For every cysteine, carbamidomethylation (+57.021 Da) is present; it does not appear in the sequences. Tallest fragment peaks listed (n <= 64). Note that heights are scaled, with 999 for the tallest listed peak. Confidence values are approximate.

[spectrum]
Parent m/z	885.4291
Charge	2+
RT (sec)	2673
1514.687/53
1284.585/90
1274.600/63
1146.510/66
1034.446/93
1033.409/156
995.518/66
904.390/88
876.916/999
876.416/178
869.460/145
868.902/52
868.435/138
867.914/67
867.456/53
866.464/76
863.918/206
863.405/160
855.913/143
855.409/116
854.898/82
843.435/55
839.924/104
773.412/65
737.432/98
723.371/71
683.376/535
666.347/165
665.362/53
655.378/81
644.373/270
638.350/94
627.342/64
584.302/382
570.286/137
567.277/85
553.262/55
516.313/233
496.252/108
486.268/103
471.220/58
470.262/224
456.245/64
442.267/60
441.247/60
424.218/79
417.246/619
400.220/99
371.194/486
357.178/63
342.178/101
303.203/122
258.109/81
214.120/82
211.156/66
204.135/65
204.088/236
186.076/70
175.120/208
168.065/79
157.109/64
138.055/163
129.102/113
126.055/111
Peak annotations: {"157.109": "y1-H2O", "175.120": "y1", "486.268": "b4", "496.252": "y4", "737.432": "y6", "866.464": "y7", "876.416": "parent-H2O 2+", "876.916": "parent-NH3 2+", "904.390": "b7", "995.518": "y8", "1033.409": "b8", "1146.510": "b9", "1274.600": "b10", "1284.585": "y10", "1514.687": "y12"}
Interpretation: RVTECEEEIKGYTR
Confidence in the match: almost certain
Runners-up: none found
Mass error: +1.3 ppm
Matched intensity: 26%
Backbone bonds with an ion: 8 of 13
Residues whose order the peaks leave open: R1-V2, T3-E4, C5-E6, G11-T13

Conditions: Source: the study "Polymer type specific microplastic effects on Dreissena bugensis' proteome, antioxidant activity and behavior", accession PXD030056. Species of origin: Dreissena rostriformis bugensis. Quagga mussels (Dreissena bugensis) were exposed for nine days to microplastic particles of polyamide, polyethylene terephthalate, polystyrene or polylactic acid, or to ground mussel shell as a natural particle control. Behaviour, antioxidant enzyme activity and the digestive gland proteome were compared between exposure groups. Enzyme used for proteolysis: trypsin. Recorded on Q Exactive HF-X.